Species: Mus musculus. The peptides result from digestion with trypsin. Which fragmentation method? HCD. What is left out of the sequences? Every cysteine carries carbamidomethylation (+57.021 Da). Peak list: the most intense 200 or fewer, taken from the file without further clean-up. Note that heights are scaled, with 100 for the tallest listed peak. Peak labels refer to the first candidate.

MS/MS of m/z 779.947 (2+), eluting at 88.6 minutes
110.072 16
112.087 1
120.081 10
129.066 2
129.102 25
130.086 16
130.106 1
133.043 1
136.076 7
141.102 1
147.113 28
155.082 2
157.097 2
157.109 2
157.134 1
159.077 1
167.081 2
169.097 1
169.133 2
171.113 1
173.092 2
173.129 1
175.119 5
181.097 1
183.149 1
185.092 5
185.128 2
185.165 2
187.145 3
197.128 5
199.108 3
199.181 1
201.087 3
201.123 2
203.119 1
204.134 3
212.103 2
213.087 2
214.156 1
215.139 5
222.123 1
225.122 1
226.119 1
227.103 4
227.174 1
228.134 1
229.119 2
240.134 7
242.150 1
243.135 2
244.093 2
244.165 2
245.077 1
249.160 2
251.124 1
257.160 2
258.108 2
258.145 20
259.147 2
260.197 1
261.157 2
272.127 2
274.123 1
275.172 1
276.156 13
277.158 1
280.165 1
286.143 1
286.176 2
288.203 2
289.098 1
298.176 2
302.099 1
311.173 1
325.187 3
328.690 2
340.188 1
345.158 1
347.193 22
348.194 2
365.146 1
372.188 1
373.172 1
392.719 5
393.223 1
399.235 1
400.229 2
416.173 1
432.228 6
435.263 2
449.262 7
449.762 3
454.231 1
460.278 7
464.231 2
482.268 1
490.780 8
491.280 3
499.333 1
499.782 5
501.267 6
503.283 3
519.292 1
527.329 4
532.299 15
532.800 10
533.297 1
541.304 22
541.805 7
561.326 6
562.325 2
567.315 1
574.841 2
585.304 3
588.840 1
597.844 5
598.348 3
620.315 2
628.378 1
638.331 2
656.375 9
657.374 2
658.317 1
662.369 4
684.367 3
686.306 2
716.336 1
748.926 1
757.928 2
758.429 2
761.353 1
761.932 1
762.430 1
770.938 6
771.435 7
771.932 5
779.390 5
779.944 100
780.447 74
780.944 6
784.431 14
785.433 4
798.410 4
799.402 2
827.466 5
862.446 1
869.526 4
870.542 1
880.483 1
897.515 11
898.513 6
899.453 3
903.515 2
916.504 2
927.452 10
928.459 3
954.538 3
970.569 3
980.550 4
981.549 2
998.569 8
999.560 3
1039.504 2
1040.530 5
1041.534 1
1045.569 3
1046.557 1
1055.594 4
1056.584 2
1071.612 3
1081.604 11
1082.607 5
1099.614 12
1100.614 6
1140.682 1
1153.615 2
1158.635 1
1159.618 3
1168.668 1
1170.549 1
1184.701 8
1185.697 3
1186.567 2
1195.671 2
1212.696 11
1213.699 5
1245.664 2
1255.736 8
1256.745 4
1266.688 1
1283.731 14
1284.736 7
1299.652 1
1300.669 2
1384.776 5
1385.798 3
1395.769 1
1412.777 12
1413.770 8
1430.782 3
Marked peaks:
- 112.087: imm R-NH3
- 129.102: y1-H2O
- 130.086: y1-NH3
- 130.106: y1-H2O 13C
- 147.113: y1
- 157.134: int. LA-CO
- 171.113: int. GL
- 173.092: int. AE-CO
- 173.129: int. LS-CO
- 185.128: int. LA
- 187.145: int. LT-CO
- 197.128: int. LT-H2O
- 201.087: int. AE
- 201.123: int. LS
- 214.156: int. QL-CO
- 215.139: int. LT
- 225.122: int. IE-H2O
- 242.150: int. QL
- 243.135: int. IE
- 258.108: int. EQ
- 258.145: y2-H2O
- 259.147: y2-H2O 13C
- 276.156: y2
- 277.158: y2 13C
- 286.176: int. TLA
- 347.193: y3
- 348.194: y3 13C
- 392.719: b7²⁺
- 393.223: b7²⁺ 13C
- 449.262: b8²⁺
- 449.762: b8²⁺ 13C
- 460.278: y4
- 490.780: b9-H2O²⁺
- 491.280: b9-H2O²⁺ 13C
- 499.333: a5
- 499.782: b9²⁺
- 527.329: b5
- 541.304: b10-H2O²⁺
- 541.805: b10-H2O²⁺ 13C
- 561.326: y5
- 562.325: y5 13C
- 597.844: b11-H2O²⁺
- 598.348: b11-H2O²⁺ 13C
- 628.378: a6
- 656.375: b6
- 657.374: b6 13C
- 662.369: y6
- 770.938: precursor-H2O²⁺
- 771.435: precursor-NH3²⁺
- 771.932: precursor-NH3²⁺ 13C
- 779.944: precursor²⁺
- 780.447: precursor²⁺ 13C
- 780.944: precursor²⁺ 13C2
- 784.431: b7
- 785.433: b7 13C
- 869.526: a8
- 880.483: b8-NH3
- 897.515: b8
- 898.513: b8 13C
- 903.515: y8
- 970.569: a9
- 980.550: b9-H2O
- 981.549: b9-H2O 13C
- 998.569: b9
- 1071.612: a10
- 1081.604: b10-H2O
- 1082.607: b10-H2O 13C
- 1099.614: b10
- 1100.614: b10 13C
- 1184.701: a11
- 1185.697: a11 13C
- 1195.671: b11-NH3
- 1212.696: b11
- 1213.699: b11 13C
- 1255.736: a12
- 1256.745: a12 13C
- 1283.731: b12
- 1284.736: b12 13C
- 1384.776: y13-H2O
- 1412.777: b13
- 1413.770: b13 13C
Proposed sequence: RGLSIEQLTTLAEK - firm
Modifications: none
Calculated mass: 1557.8726 Da
Share of listed intensity explained: 70%
Backbone bonds with an ion: 9 of 13
Protein: Signal transducer and activator of transcription 3 (Stat3, P42227)
Protein positions: 518-531
Taxon: Mus musculus
Residues whose order the peaks leave open: R1-I5